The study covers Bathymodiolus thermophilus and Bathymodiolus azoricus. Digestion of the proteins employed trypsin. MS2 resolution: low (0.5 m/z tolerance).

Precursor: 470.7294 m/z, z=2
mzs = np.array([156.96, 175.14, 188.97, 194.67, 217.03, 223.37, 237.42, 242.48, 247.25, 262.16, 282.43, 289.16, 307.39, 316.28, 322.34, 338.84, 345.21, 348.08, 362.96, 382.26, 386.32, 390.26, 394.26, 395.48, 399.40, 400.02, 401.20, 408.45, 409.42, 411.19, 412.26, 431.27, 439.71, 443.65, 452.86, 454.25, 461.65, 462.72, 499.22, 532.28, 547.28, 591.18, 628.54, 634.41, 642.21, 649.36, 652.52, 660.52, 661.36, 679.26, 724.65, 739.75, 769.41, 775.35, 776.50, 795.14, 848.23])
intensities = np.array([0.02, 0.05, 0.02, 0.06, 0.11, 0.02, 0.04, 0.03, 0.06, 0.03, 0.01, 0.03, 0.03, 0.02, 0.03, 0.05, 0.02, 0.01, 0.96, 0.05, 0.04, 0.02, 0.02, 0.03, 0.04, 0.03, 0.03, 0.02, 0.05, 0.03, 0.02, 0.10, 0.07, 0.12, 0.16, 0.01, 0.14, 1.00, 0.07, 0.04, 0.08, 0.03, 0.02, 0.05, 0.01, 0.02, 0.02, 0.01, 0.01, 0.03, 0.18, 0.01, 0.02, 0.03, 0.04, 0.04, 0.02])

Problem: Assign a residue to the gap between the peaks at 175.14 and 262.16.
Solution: The interval measures 87.02 and matches serine (S), residue mass 87.03.

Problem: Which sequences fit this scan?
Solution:
  DTPFAFSR - 90%

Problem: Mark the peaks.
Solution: 175.14 -> y1, 217.03 -> b2, 262.16 -> y2, 362.96 -> y6 2+, 409.42 -> y3, 461.65 -> p-H2O 2+, 462.72 -> p-NH3 2+, 532.28 -> b5, 679.26 -> b6, 724.65 -> y6